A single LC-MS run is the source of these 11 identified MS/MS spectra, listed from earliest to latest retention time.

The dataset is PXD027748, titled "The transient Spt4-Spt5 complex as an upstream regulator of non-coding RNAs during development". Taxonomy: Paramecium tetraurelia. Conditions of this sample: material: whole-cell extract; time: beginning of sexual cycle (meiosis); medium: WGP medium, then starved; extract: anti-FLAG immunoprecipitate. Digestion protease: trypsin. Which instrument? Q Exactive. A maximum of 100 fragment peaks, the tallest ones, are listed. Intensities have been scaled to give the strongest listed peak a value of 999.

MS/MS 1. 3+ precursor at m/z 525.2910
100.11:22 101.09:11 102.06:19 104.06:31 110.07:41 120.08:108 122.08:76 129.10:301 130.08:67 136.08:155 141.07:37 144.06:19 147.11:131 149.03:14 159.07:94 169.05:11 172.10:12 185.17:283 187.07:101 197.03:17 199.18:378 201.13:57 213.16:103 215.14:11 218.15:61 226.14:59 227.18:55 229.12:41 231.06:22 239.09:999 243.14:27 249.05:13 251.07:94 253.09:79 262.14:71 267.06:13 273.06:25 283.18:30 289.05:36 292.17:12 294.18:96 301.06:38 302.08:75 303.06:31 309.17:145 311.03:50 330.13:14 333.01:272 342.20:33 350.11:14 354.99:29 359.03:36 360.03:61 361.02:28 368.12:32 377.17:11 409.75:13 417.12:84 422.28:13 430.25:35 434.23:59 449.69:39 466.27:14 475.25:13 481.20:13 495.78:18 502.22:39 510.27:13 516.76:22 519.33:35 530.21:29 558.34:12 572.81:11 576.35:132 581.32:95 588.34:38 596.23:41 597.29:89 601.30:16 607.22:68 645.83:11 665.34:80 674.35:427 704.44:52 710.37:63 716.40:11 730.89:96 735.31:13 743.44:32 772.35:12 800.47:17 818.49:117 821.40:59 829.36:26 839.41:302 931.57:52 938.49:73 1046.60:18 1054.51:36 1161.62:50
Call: LIGEDDINKGPKFK
Reliability: firm
Matched intensity: 34% | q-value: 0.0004 | Protein: KOW domain-containing protein (GSPATT00023145001, A0E3V5)
Labelled peaks:
147.11,y1+
294.18,y2+
422.28,y3+
519.33,y4+
576.35,y5+
704.44,y6+
818.49,y7+
409.75,y7++
931.57,y8+
1046.60,y9+
1161.62,y10+
581.32,y10++
645.83,y11++
674.35,y12++
730.89,y13++
227.18,b2+
129.10,y1-H2O+
572.81,y10-NH3++
665.34,y12-H2O++
199.18,a2+
283.18,int(KGP)
417.12,int(GEDD)
430.25,int(GPKF)
102.06,imm(E)
120.08,imm(F)

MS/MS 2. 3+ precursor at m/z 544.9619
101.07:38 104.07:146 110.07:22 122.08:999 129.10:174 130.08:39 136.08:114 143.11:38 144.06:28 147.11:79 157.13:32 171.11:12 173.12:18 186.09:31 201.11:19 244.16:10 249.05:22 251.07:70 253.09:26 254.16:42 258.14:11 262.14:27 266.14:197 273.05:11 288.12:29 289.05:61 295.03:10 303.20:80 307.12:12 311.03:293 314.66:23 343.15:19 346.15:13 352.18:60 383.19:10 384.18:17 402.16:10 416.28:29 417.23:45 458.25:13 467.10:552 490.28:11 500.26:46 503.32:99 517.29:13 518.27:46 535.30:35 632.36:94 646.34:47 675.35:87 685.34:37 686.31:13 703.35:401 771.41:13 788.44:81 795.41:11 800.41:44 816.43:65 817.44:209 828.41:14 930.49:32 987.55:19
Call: RPYTQGLNAESIGVK
Reliability: firm
Matched intensity: 37% | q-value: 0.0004
Labelled peaks:
147.11,y1+
303.20,y3+
416.28,y4+
503.32,y5+
632.36,y6+
817.44,y8+
987.55,y10+
254.16,b2+
518.27,b4+
646.34,b5+
703.35,b6+
352.18,b6++
816.43,b7+
930.49,b8+
800.41,y8-NH3+
500.26,b4-H2O+
314.66,b5-H2O++
685.34,b6-H2O+
490.28,a4+
675.35,a6+
788.44,a7+
402.16,int(NAES)
101.07,imm(Q)
136.08,imm(Y)

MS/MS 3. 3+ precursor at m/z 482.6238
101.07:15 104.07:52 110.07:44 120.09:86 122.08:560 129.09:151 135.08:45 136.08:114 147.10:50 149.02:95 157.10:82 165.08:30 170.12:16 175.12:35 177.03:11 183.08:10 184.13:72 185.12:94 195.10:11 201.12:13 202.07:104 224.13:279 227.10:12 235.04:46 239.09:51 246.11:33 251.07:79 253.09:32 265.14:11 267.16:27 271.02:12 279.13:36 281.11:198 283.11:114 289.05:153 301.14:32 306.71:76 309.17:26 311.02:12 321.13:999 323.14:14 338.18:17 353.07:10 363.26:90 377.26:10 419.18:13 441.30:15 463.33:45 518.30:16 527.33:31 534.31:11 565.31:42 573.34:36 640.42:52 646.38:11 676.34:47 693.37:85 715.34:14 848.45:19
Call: RKIELIQNLYR
Reliability: good
Matched intensity: 10% | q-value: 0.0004 | Protein: 60S ribosomal protein L36 (GSPATT00001551001, A0CX31)
Labelled peaks:
175.12,y1+
338.18,y2+
565.31,y4+
693.37,y5+
527.33,b4+
640.42,b5+
377.26,b6++
676.34,y5-NH3+
101.07,imm(Q)
136.08,imm(Y)

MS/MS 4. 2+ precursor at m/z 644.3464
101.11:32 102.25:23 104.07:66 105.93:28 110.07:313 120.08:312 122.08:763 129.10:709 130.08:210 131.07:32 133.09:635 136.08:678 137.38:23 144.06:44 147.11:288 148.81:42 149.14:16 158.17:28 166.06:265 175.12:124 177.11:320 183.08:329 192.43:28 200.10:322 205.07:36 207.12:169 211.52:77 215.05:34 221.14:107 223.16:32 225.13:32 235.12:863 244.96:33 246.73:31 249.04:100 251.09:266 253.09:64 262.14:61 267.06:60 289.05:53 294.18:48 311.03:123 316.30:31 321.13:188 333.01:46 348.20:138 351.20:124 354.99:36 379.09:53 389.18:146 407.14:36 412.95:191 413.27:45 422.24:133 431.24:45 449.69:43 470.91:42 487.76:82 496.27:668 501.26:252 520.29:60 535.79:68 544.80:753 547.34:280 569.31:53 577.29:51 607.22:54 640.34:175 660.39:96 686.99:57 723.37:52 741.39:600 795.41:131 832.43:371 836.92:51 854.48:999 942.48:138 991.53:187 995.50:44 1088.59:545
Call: AQPHLTAFAGFK
Reliability: firm
Matched intensity: 55% | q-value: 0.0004 | Protein: 60S ribosomal protein L3 (GSPATT00002362001, A0DGR6)
Labelled peaks:
147.11,y1+
294.18,y2+
351.20,y3+
422.24,y4+
569.31,y5+
640.34,y6+
741.39,y7+
854.48,y8+
991.53,y9+
496.27,y9++
1088.59,y10+
544.80,y10++
200.10,b2+
129.10,y1-H2O+
130.08,y1-NH3+
723.37,y7-H2O+
487.76,y9-NH3++
535.79,y10-H2O++
183.08,b2-NH3+
207.12,int(PH-CO)
235.12,int(PH)
348.20,int(PHL)
520.29,int(PHLTA)
110.07,imm(H)
120.08,imm(F)

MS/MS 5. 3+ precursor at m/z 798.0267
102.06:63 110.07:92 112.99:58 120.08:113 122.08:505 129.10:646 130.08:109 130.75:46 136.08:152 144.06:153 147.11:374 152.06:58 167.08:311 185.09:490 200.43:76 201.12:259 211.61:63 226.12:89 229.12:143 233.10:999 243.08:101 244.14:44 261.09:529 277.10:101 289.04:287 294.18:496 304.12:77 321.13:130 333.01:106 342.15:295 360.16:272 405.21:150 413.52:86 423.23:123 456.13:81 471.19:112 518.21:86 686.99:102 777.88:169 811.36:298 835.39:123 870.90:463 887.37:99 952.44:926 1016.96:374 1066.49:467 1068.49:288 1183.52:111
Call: EMVEYADKDKDGSLSWDEFK
Reliability: firm
Matched intensity: 72% | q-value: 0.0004
Labelled peaks:
147.11,y1+
294.18,y2+
423.23,y3+
811.36,y6+
1068.49,y9+
1183.52,y10+
777.88,y13++
835.39,y14++
870.90,y15++
952.44,y16++
1016.96,y17++
1066.49,y18++
261.09,b2+
360.16,b3+
129.10,y1-H2O+
130.08,y1-NH3+
405.21,y3-H2O+
243.08,b2-H2O+
342.15,b3-H2O+
471.19,b4-H2O+
102.06,a1+
233.10,a2+
201.12,int(SL)
229.12,int(VE)
120.08,imm(F)
136.08,imm(Y)

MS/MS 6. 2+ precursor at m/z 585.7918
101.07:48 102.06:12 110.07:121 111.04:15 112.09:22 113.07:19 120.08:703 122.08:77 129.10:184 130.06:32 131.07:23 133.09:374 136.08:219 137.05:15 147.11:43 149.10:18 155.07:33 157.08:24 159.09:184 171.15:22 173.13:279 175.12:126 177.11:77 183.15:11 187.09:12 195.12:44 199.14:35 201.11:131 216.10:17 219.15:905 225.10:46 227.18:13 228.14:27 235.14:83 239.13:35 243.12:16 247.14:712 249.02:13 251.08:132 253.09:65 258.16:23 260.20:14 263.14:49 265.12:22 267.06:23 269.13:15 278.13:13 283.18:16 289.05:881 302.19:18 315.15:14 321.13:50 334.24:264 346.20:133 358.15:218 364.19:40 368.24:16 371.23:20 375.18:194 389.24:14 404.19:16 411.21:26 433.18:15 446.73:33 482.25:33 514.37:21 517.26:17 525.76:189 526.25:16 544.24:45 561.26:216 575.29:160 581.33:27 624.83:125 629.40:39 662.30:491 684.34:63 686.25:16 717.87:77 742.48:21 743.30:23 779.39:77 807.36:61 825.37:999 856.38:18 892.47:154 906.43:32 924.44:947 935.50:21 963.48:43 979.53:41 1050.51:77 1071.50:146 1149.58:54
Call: VFVYTWPCR
Reliability: firm
Matched intensity: 57% | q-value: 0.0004 | Protein: Uncharacterized protein (GSPATT00031501001, A0BRV3)
Labelled peaks:
175.12,y1+
278.13,y2+
375.18,y3+
561.26,y4+
662.30,y5+
825.37,y6+
924.44,y7+
1071.50,y8+
247.14,b2+
358.15,y3-NH3+
544.24,y4-NH3+
807.36,y6-H2O+
404.19,y6-H2O++
906.43,y7-H2O+
219.15,a2+
235.14,int(VY-CO)
263.14,int(VY)
265.12,int(YT)
364.19,int(VYT)
112.09,imm(R-NH3)
120.08,imm(F)
136.08,imm(Y)
159.09,imm(W)

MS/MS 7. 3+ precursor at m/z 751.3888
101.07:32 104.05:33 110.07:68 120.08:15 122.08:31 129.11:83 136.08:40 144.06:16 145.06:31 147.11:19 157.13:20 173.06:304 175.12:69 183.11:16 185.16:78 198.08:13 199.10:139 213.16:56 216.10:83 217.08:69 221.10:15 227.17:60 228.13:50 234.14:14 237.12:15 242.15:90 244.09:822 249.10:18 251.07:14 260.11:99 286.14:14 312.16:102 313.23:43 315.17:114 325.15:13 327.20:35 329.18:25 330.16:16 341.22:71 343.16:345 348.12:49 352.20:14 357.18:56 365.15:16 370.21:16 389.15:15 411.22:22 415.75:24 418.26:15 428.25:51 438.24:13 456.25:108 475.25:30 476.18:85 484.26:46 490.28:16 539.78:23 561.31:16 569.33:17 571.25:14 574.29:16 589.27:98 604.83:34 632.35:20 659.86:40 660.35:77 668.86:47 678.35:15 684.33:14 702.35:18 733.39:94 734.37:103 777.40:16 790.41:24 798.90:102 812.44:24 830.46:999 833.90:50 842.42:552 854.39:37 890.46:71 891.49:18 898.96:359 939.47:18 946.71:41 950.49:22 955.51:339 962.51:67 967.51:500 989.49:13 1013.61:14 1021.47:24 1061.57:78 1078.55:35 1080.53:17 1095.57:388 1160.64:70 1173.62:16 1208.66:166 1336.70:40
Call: DGAVLLSEMQIQHPTAAMIAR
Reliability: firm
Matched intensity: 78% | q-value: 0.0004
Labelled peaks:
175.12,y1+
490.28,y4+
561.31,y5+
632.35,y6+
733.39,y7+
830.46,y8+
967.51,y9+
484.26,y9++
1095.57,y10+
1208.66,y11+
604.83,y11++
1336.70,y12+
668.86,y12++
734.37,y13++
798.90,y14++
842.42,y15++
898.96,y16++
955.51,y17++
173.06,b2+
244.09,b3+
343.16,b4+
456.25,b5+
569.33,b6+
812.44,y8-H2O+
950.49,y9-NH3+
475.25,y9-H2O++
1078.55,y10-NH3+
539.78,y10-NH3++
659.86,y12-H2O++
660.35,y12-NH3++
833.90,y15-NH3++
890.46,y16-NH3++
325.15,b4-H2O+
438.24,b5-H2O+
145.06,a2+
216.10,a3+
315.17,a4+
428.25,a5+
213.16,int(VL)
217.08,int(SE)
242.15,int(QI)
260.11,int(MQ)
341.22,int(GAVL)
348.12,int(SEM)
370.21,int(QIQ)
389.15,int(EMQ)
104.05,imm(M)

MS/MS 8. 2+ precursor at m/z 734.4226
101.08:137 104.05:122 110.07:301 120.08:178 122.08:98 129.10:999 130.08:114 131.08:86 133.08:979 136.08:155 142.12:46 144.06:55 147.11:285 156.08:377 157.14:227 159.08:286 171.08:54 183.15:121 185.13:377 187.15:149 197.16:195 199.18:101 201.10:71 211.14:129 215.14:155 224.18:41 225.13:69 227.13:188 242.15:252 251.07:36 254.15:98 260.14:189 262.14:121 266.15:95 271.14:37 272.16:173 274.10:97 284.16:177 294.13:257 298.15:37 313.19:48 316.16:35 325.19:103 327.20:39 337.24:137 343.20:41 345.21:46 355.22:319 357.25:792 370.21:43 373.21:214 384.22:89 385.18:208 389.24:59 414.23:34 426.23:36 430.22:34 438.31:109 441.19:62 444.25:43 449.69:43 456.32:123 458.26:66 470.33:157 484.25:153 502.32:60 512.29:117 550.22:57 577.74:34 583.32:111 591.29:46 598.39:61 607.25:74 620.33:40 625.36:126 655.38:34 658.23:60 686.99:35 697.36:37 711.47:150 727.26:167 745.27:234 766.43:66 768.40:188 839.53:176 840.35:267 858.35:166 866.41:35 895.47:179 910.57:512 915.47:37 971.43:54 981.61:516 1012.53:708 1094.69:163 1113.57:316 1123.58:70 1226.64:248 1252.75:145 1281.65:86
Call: KLITPFAFQQFK
Reliability: good
Matched intensity: 20% | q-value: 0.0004
Labelled peaks:
147.11,y1+
697.36,y5+
768.40,y6+
915.47,y7+
1012.53,y8+
1113.57,y9+
1226.64,y10+
456.32,b4+
129.10,y1-H2O+
224.18,b2-H2O+
438.31,b4-H2O+
120.08,imm(F)

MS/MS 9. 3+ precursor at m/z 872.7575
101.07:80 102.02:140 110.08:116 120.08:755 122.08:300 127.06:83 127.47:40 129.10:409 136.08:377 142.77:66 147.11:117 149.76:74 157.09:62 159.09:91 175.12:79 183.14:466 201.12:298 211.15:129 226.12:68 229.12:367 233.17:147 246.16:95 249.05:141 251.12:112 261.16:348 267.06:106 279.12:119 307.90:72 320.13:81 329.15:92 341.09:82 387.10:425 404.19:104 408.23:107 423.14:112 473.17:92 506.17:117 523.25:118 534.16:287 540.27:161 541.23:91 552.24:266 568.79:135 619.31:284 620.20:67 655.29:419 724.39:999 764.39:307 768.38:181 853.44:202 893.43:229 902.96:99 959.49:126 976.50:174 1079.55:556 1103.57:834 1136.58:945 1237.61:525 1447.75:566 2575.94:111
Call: ECGDFIFVNGSPITGPTLLNHNDR
Reliability: good
Matched intensity: 55% | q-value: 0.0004
Labelled peaks:
175.12,y1+
404.19,y3+
655.29,y5+
768.38,y6+
1079.55,y9+
1136.58,y10+
568.79,y10++
1237.61,y11+
619.31,y11++
1447.75,y13+
724.39,y13++
853.44,y16++
902.96,y17++
976.50,y18++
387.10,b4-H2O+
534.16,b5-H2O+
211.15,int(PI)
233.17,int(FI-CO)
261.16,int(FI)
320.13,int(GDF)
408.23,int(FIF)
423.14,int(CGDF)
523.25,int(DFIF)
120.08,imm(F)

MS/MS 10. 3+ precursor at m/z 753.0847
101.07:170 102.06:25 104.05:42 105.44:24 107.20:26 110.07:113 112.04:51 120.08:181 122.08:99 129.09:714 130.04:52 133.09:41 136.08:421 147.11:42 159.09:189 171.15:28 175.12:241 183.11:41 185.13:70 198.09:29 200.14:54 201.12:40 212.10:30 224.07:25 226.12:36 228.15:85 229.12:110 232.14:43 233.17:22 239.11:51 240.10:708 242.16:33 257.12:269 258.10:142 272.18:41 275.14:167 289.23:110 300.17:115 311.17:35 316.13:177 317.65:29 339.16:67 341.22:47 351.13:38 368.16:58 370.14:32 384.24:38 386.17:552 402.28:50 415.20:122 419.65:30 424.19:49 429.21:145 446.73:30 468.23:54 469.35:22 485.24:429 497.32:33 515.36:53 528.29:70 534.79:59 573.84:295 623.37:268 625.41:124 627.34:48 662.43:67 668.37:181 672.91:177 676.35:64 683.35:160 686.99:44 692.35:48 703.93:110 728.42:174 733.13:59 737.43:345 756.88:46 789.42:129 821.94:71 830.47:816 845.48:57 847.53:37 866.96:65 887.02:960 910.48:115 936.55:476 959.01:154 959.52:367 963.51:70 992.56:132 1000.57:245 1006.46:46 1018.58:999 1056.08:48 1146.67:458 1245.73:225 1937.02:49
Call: [+42.0106]-SQQVLWEVVKGNNAFLVKR
Reliability: firm
Matched intensity: 66% | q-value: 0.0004 | Protein: Ribosomal eL28/Mak16 domain-containing protein (GSPATT00035290001, A0C5U4)
Labelled peaks:
175.12,y1+
402.28,y3+
515.36,y4+
662.43,y5+
847.53,y7+
1018.58,y9+
1146.67,y10+
573.84,y10++
1245.73,y11+
623.37,y11++
672.91,y12++
737.43,y13++
830.47,y14++
887.02,y15++
936.55,y16++
1000.57,y17++
386.17,b3+
485.24,b4+
728.42,y13-H2O++
821.94,y14-NH3++
1056.08,y18-NH3++
240.10,b2-H2O+
368.16,b3-H2O+
789.42,b14-H2O++
1937.02,b17-H2O+
102.06,a1+
229.12,int(EV)
257.12,int(QQ)
272.18,int(LW-CO)
300.17,int(LW)
316.13,int(WE)
341.22,int(QVL)
415.20,int(WEV)
429.21,int(LWE)
528.29,int(VLWE)
101.07,imm(Q)
120.08,imm(F)
159.09,imm(W)

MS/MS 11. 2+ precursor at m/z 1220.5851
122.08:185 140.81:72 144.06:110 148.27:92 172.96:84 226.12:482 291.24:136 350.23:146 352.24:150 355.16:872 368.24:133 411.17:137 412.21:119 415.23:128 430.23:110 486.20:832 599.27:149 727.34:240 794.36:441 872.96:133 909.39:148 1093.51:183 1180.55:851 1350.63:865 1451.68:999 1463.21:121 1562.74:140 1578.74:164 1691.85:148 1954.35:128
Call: VYPQEMIQTGISAIDCMNSIAR
Reliability: good
Matched intensity: 73% | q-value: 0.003
Labelled peaks:
794.36,y7+
909.39,y8+
1093.51,y10+
1180.55,y11+
1350.63,y13+
1451.68,y14+
1562.74,y15-NH3+
599.27,b5-H2O+
226.12,int(PQ)
355.16,int(PQE)
486.20,int(PQEM)
727.34,int(PQEMIQ)